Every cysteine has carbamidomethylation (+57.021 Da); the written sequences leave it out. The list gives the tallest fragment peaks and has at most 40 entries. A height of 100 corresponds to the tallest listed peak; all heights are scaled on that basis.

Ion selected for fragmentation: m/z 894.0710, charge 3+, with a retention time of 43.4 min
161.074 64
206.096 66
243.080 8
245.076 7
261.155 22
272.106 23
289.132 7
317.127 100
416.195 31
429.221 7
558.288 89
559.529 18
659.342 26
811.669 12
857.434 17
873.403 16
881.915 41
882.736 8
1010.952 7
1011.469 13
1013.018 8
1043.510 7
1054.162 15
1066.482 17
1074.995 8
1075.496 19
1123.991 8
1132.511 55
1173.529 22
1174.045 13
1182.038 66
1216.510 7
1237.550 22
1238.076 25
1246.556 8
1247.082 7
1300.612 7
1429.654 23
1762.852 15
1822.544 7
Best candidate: (ac)-M(ox)QVDQEEPHVEEQQQQTPAENK 90%
PTMs: acetylation on the N-terminus and oxidation on M1; Chemical formula: C109H170N32O45S; Mass error: +7.2 ppm; Matched intensity: 50%; From protein: Heat shock 70 kDa protein 4 (HSPA4, P34932); Residues: 522-543; Order taken from the database: M1-Q2, P8-V10, E12-Q13, P18-E20, N21-K22
Peak identities:
y2: 261.155
y5: 558.288
y6: 659.342
y15-NH3++: 873.403
y15++: 881.915
y17++: 1010.952
y9: 1043.510
y18-NH3++: 1066.482
y18++: 1074.995
y18++ isotope: 1075.496
y19-NH3++: 1123.991
y19++: 1132.511
y20-NH3++: 1173.529
y20++: 1182.038
y21-NH3++: 1237.550
y11: 1300.612
y12: 1429.654
y15: 1762.852

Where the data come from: The biological material was derived from Homo sapiens. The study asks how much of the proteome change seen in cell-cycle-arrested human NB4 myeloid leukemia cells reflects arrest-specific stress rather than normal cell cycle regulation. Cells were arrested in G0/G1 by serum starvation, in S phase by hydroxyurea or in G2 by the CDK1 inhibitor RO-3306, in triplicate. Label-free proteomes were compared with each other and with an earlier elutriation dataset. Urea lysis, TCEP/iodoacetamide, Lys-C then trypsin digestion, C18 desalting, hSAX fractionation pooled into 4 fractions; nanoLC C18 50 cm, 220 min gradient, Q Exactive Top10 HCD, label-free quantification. Sample conditions: strain: NB4; material: cells; medium: RPMI-1640; method: label-free nanoLC-MS/MS, Q Exactive, Top10 HCD. The digest was prepared with trypsin. Fragmentation used: HCD.